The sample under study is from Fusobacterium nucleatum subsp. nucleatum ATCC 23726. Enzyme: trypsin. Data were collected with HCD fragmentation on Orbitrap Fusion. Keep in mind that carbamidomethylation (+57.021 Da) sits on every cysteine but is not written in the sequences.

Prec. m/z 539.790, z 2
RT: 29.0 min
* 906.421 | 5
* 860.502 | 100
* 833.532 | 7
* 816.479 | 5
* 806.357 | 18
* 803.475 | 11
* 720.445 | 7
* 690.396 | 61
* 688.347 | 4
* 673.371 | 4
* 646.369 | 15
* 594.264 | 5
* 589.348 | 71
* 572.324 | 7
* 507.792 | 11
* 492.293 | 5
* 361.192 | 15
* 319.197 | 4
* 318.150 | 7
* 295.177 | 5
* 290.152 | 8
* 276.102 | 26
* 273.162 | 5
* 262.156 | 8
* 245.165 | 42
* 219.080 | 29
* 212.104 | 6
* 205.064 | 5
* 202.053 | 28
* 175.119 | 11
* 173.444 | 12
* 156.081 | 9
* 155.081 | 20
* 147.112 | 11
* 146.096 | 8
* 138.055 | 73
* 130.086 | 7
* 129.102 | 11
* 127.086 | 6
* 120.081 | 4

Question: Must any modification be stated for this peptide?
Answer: Yes, this peptide carries oxidation on M2.

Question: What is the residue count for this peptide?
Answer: 10 residues long.

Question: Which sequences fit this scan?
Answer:
1) AM[+15.9949]GITPGLFR, 99%

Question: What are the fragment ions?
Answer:
- y1, 175.119
- y4, 492.293
- y5, 589.348
- y5²⁺, 295.177
- y6, 690.396
- y7, 803.475
- y8, 860.502
- b2, 219.080
- b3, 276.102
- y5-NH3, 572.324
- y6-NH3, 673.371
- b2-CH4SO, 155.081
- b3-CH4SO, 212.104
- precursor-CH4SO²⁺, 507.792
- internal M[+15.9949]G, 205.064
- internal M[+15.9949]GI, 318.150
- immonium F, 120.081

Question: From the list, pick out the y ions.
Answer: y1, y4, y5, y6, y7 and y8.